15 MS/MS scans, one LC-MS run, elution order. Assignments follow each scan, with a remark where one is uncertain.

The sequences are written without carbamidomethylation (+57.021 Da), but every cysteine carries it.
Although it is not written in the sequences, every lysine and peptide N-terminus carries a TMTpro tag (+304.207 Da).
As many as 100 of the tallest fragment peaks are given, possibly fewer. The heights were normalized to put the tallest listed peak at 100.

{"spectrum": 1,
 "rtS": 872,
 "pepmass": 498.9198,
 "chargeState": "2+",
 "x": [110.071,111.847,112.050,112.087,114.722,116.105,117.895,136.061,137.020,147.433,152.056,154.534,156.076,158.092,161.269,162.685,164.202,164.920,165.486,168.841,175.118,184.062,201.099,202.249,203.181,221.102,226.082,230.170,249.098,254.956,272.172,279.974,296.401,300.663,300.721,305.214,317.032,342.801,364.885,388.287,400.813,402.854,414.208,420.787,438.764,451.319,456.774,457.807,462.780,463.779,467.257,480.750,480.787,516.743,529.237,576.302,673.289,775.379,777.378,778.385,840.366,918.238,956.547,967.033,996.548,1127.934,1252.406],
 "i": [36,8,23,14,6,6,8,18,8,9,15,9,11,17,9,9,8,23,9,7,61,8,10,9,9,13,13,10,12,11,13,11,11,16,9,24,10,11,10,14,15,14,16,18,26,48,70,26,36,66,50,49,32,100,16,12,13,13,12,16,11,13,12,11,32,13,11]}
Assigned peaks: none made
Peptide call: no reliable match

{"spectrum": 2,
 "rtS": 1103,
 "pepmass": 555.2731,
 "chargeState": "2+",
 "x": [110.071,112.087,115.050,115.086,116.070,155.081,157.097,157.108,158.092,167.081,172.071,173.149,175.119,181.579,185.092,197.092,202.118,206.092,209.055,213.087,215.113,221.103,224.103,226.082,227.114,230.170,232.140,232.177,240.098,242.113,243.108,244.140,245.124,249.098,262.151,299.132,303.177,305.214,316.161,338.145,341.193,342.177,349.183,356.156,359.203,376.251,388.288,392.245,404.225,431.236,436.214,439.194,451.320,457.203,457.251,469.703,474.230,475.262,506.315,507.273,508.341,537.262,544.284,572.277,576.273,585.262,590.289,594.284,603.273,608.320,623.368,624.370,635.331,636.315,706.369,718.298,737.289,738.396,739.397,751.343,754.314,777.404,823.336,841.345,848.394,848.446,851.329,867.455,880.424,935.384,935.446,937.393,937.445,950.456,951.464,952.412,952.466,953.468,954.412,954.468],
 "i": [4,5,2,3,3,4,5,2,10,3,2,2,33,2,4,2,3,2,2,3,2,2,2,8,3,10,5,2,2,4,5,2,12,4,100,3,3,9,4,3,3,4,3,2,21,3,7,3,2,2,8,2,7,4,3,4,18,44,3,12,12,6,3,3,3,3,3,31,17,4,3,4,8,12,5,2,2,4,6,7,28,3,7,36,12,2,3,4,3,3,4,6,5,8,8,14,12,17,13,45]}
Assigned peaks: y1 +R 175.119, y2 +S 262.151, y4 +PD 474.230, y5 +E 603.273, y6 +D 718.298, b1 +S 392.245, b2 +D 507.273, b3 +E 636.315, b5 +PD 848.394, y1-H2O 157.108, y1-NH3 158.092, y2-H2O 244.140, y2-NH3 245.124, y4-NH3 457.203, y5-H2O 585.262, a3 608.320, Imm-R-NH3 112.087, cleaved tag 305.214
Peptide call: SDEPDSR, low

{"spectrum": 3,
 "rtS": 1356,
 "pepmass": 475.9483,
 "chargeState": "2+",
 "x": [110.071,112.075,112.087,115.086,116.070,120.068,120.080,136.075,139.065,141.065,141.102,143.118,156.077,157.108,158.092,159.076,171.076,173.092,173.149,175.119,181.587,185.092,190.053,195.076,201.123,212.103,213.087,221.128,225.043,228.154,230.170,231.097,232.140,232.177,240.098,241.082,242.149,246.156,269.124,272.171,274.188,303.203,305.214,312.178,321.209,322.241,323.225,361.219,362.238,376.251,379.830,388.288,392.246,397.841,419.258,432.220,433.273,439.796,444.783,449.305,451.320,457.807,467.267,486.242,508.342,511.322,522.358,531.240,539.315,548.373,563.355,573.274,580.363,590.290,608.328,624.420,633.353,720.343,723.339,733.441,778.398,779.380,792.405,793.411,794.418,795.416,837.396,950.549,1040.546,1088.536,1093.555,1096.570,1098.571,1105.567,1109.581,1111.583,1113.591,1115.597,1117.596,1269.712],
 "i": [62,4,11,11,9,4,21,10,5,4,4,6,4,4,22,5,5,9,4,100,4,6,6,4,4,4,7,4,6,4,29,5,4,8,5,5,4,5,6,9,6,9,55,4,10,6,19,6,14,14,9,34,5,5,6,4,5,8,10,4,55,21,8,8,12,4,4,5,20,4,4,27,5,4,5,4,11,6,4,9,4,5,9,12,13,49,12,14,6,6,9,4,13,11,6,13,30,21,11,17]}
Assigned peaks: none made
Peptide call: not identified

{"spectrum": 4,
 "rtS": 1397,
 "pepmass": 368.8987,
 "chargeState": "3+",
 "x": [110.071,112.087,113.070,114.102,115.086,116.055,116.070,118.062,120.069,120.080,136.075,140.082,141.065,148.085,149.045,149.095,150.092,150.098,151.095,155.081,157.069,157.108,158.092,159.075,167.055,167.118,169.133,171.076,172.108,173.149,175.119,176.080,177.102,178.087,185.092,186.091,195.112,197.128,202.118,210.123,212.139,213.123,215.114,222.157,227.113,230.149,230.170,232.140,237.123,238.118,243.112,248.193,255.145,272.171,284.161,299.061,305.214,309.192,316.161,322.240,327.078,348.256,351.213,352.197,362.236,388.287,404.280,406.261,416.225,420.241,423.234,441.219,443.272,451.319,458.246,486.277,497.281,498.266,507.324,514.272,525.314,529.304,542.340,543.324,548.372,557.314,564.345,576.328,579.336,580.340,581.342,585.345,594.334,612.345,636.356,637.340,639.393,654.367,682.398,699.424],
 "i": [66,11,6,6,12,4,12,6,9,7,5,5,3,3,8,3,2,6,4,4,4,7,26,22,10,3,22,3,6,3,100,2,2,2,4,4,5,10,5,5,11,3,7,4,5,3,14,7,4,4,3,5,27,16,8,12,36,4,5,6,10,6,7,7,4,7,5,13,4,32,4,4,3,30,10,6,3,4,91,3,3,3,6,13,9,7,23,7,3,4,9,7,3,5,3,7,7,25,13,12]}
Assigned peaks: y1 +R 175.119, y3++ +PA 172.108, y5 +TV 543.324, y6 +R 699.424, b1 +T 406.261, y1-H2O 157.108, y1-NH3 158.092, y5-H2O 525.314, y6-NH3 682.398, Imm-R-NH3 112.087, cleaved tag 305.214
Peptide call: TRTVPAR, very low; alternatively TRTVAPR, very low

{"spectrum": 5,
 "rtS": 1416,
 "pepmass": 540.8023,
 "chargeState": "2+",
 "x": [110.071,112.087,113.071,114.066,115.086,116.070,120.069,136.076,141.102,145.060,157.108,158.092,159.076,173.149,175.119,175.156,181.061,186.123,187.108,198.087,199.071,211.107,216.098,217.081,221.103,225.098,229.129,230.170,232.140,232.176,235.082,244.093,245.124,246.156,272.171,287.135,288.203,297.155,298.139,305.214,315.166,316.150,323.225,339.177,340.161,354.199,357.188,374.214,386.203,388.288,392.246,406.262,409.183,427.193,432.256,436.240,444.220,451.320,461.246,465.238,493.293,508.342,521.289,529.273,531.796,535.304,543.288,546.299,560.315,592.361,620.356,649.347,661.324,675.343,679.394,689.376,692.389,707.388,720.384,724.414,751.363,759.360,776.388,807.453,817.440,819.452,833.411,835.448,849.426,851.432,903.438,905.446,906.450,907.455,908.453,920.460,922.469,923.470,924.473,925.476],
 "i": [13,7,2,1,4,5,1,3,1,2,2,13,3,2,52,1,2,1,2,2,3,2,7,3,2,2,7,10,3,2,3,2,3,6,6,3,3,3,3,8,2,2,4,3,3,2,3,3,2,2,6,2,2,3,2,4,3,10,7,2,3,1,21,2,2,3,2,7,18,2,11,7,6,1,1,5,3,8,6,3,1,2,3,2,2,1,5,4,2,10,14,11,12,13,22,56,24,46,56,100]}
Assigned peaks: y1 +R 175.119, y2 +A 246.156, y3 +Q 374.214, y4 +S 461.246, y5 +V 560.315, b1 +S 392.246, b2 +E 521.289, b3 +V 620.356, b4 +S 707.388, b5 +Q 835.448, y1-H2O 157.108, y1-NH3 158.092, y2-NH3 229.129, y3-NH3 357.188, y4-NH3 444.220, y5-NH3 543.288, b4-H2O 689.376, b5-H2O 817.440, a2 493.293, a3 592.361, a4 679.394, a5 807.453, prec-H2O++ 531.796, int SQA 287.135, int VSQ-H2O 297.155, int EVS-H2O 298.139, int VSQ 315.166, int EVS 316.150, int VSQA 386.203, Imm-R-NH3 112.087, cleaved tag 305.214
Peptide call: SEVSQAR, fairly high
Mods: only the fixed ones; Chemical formula: C38[13C]7H78N12[15N]2O16; Precursor error: +0.4 ppm; Explained intensity: 28%; Bonds covered: 6 of 6; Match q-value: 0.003
Looks chimeric with: TENAVSR/2 at m/z 540.80, with y4 432.256, b2 535.304, y5 546.299, b3 649.347, y6 675.343, b4 720.384, b5 819.452

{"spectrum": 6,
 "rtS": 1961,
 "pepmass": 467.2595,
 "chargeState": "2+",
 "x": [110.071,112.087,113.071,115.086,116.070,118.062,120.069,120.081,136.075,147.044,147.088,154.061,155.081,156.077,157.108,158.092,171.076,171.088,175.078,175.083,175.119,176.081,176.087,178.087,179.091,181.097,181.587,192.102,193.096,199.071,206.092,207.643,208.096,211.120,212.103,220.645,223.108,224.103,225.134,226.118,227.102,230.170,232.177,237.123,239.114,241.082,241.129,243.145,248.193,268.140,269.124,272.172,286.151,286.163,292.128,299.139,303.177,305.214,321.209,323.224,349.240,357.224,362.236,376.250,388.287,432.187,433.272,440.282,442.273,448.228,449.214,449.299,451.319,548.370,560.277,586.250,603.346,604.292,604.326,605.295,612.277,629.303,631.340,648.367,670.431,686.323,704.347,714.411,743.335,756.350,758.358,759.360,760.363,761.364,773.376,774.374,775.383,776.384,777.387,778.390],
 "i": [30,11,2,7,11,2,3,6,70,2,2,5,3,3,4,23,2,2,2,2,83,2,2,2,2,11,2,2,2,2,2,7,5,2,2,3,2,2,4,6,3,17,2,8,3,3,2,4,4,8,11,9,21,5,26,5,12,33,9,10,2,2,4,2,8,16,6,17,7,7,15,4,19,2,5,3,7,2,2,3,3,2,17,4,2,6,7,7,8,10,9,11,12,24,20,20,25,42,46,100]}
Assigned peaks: none made
Peptide call: none found

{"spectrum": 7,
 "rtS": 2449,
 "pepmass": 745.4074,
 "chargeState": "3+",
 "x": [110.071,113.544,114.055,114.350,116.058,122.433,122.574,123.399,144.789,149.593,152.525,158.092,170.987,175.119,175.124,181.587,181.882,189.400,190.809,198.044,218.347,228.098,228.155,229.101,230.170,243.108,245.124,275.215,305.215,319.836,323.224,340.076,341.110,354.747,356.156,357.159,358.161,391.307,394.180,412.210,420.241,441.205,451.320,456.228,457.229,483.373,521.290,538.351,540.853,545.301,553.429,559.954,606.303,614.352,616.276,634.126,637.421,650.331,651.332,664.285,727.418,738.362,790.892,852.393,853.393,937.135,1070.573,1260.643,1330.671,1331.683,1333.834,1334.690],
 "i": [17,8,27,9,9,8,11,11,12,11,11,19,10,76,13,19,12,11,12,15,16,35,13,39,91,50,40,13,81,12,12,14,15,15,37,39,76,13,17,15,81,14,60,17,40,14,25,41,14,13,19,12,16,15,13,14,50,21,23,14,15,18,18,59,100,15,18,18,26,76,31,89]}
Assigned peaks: none made
Peptide call: no reliable match

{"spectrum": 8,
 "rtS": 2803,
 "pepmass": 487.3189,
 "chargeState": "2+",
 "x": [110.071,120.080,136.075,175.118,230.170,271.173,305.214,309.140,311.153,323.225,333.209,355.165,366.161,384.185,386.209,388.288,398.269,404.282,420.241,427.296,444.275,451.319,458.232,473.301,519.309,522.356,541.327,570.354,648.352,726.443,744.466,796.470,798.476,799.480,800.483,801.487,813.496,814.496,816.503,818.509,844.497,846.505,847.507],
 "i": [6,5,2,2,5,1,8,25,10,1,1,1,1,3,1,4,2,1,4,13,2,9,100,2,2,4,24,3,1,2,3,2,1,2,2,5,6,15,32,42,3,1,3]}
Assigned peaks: none made
Peptide call: none found

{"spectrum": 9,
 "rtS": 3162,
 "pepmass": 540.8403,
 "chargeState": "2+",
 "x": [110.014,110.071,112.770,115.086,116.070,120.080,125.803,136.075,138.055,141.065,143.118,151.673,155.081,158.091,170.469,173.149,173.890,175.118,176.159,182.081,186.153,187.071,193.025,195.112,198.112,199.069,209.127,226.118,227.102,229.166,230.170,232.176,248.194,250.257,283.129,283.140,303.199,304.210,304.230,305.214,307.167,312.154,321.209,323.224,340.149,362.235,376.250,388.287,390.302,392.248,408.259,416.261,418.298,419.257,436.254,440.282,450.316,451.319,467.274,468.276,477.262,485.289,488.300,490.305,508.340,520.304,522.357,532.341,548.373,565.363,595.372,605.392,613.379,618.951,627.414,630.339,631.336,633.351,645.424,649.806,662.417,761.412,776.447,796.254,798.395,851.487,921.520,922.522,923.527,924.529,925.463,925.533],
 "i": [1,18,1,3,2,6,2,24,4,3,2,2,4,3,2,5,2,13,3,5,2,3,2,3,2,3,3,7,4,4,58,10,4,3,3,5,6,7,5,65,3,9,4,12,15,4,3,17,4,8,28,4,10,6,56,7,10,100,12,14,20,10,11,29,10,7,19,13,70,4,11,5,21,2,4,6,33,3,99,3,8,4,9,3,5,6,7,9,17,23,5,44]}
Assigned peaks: none made
Peptide call: no reliable match

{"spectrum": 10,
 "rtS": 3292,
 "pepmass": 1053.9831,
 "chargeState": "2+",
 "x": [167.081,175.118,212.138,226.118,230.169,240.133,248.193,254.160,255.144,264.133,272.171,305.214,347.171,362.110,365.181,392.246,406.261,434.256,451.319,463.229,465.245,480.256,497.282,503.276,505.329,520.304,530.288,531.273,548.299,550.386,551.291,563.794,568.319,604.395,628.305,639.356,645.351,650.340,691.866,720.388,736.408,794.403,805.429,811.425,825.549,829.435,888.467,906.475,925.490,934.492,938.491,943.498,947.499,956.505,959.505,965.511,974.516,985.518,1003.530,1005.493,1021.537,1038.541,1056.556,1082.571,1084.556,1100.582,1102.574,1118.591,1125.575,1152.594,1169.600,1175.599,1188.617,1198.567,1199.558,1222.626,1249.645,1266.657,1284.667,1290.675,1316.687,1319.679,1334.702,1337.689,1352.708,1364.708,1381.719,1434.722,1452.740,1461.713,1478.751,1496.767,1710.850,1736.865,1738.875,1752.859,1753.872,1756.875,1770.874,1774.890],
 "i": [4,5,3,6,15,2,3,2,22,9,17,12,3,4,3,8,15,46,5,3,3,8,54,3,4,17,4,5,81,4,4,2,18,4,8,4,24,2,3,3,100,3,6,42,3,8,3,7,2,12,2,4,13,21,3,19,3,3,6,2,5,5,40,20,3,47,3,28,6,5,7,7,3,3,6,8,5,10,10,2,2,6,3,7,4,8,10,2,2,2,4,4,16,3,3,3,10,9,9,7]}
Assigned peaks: none made
Peptide call: unknown

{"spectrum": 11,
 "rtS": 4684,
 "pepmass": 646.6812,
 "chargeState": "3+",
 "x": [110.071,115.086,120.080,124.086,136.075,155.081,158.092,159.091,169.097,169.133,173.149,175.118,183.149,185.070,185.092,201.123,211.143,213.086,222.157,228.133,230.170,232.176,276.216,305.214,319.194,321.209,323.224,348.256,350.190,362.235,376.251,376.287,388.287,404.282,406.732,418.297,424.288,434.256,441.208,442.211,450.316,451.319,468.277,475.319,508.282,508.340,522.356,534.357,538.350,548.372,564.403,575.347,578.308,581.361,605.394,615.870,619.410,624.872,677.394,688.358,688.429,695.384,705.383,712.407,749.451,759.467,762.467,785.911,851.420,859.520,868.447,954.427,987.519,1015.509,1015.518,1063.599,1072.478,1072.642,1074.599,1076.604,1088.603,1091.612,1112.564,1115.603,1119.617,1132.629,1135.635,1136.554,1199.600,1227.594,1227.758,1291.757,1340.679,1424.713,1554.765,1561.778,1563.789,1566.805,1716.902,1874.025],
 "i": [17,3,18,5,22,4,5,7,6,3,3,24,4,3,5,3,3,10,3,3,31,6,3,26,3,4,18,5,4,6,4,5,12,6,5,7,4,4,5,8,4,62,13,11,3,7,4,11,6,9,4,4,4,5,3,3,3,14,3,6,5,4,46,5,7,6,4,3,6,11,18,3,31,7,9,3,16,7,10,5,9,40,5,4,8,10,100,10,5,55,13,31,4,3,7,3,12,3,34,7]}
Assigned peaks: y1 +K 451.319, b3 +RED 705.383, b4 +Y 868.447, b5 +F 1015.518, b6 +P 1112.564, b7 +D 1227.594, b8 +L 1340.679, y2-CH4SO 534.357, y4-CH4SO 762.467, y5-CH4SO 859.520, b3-NH3 688.358, b4-NH3 851.420, a3 677.394, a5 987.519, a7 1199.600, Imm-F 120.080, Imm-Y 136.075, cleaved tag 305.214
Peptide call: REDYFPDLM[Oxidation]K, medium

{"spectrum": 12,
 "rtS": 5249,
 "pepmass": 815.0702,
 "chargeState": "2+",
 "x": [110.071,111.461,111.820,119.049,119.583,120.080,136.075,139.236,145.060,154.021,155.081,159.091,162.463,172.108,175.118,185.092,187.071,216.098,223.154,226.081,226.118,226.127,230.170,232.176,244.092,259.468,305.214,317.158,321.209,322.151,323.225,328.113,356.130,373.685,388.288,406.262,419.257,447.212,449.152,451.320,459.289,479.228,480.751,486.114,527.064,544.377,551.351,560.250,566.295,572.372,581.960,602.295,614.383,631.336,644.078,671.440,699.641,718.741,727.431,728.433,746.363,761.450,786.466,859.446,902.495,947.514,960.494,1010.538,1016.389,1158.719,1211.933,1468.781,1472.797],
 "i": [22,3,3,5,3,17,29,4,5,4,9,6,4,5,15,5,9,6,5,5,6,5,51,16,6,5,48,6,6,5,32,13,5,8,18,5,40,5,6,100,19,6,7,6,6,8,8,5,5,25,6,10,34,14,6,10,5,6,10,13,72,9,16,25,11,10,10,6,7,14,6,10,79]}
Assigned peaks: none made
Peptide call: no confident match

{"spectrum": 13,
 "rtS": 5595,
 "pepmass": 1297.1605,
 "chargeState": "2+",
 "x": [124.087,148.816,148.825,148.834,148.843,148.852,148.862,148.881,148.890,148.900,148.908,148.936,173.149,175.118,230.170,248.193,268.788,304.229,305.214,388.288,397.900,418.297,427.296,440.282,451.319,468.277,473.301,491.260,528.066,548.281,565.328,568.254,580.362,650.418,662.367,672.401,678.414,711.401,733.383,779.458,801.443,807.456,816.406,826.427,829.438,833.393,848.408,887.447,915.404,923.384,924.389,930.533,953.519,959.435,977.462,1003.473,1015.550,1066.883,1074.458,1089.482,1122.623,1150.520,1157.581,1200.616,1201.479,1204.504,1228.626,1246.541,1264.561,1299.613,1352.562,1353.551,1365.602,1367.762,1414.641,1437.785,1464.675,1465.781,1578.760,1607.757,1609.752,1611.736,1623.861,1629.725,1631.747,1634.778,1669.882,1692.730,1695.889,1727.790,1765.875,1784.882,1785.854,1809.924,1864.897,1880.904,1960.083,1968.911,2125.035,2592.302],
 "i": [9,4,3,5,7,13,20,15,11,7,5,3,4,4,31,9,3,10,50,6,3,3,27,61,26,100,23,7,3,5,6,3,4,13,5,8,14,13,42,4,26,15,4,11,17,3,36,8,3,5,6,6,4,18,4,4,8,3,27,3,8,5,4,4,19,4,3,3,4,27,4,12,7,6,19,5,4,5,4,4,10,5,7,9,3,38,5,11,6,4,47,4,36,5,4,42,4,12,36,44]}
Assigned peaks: none made
Peptide call: no reliable match

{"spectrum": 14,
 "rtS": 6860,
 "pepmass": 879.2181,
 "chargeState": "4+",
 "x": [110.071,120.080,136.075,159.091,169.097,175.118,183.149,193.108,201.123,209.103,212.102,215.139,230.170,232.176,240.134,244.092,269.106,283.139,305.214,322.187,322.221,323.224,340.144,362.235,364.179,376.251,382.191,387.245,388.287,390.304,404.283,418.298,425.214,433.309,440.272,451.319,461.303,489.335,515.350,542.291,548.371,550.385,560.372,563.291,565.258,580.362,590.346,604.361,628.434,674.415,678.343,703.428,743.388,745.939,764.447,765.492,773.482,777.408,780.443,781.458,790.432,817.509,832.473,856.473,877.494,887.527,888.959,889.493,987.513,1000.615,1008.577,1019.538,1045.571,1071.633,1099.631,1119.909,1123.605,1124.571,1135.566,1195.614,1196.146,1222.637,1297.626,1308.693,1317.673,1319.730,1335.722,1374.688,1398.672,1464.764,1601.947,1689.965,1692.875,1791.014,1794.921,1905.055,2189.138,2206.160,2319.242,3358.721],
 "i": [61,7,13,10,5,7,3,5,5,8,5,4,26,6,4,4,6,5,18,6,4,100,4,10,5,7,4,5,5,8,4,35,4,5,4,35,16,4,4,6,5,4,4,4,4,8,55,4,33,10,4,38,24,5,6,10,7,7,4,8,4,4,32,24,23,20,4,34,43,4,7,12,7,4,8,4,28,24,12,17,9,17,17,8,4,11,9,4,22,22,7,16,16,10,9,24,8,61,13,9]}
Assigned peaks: none made
Peptide call: not identified
A peptide near this m/z would explain some peaks: IPIHNEDITYDELVLMMQR/3 at m/z 878.79, with y1 175.118, b2 515.350, y4 565.258, b3 628.434, y5 678.343, b4 765.492, y6 777.408, b6 1008.577, y8 1019.538, b7 1123.605, y10 1297.626, y11 1398.672

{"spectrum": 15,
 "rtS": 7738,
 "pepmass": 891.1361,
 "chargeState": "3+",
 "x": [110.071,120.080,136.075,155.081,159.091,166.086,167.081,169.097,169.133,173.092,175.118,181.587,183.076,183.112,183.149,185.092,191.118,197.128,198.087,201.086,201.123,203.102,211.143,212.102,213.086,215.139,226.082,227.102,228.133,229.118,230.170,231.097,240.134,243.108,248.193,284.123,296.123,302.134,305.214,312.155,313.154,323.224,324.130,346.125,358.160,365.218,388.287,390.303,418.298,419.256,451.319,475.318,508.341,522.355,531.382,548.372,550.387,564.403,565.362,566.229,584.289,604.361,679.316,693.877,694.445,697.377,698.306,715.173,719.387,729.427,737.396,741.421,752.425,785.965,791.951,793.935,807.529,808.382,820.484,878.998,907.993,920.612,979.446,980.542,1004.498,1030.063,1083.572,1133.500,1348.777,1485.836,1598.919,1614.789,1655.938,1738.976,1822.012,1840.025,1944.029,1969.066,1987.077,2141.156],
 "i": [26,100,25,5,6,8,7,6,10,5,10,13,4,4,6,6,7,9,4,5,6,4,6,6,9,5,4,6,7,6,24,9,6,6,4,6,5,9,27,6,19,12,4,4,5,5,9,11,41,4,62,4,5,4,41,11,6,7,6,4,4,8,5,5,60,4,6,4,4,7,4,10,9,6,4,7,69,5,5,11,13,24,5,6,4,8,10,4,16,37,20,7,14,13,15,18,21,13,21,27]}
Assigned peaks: none made
Peptide call: unassigned

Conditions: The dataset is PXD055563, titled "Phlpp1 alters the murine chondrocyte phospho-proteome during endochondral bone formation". Taxon: Mus musculus. Sample conditions: material: chondrocytes; extract: total protein (unenriched); fraction: 02. Proteins were cut into peptides with trypsin. The spectra were recorded on Orbitrap Fusion Lumos.